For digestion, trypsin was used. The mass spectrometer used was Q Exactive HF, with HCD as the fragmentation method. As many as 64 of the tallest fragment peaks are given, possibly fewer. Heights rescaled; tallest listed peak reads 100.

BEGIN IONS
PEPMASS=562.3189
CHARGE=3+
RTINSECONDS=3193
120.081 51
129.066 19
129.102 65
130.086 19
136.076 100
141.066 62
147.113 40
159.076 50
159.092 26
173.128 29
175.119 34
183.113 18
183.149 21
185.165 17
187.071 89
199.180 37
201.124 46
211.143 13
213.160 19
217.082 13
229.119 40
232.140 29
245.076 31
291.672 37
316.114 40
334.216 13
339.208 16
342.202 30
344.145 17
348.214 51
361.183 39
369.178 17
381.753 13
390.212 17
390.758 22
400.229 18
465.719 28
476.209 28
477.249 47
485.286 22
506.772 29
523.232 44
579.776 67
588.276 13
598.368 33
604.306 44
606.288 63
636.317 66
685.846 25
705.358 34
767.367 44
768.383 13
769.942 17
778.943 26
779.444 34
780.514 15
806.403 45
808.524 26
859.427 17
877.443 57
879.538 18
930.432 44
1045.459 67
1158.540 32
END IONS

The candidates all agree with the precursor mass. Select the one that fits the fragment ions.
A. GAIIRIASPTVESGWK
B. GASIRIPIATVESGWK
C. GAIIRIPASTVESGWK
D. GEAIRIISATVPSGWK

Answer: B

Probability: 0.99
Fragment assignments:
| m/z | ion |
|---|---|
| 129.066 | b2 |
| 129.102 | y1-H2O |
| 130.086 | y1-NH3 |
| 147.113 | y1 |
| 159.092 | immonium W |
| 339.208 | b7-H2O²⁺ |
| 348.214 | b7²⁺ |
| 390.212 | y3 |
| 477.249 | y4 |
| 485.286 | b5 |
| 588.276 | y5-H2O |
| 598.368 | b6 |
| 606.288 | y5 |
| 705.358 | y6 |
| 769.942 | y14-H2O²⁺ |
| 778.943 | y14²⁺ |
| 779.444 | y14²⁺ iso1 |
| 806.403 | y7 |
| 859.427 | y8-H2O |
| 877.443 | y8 |
| 879.538 | b9 |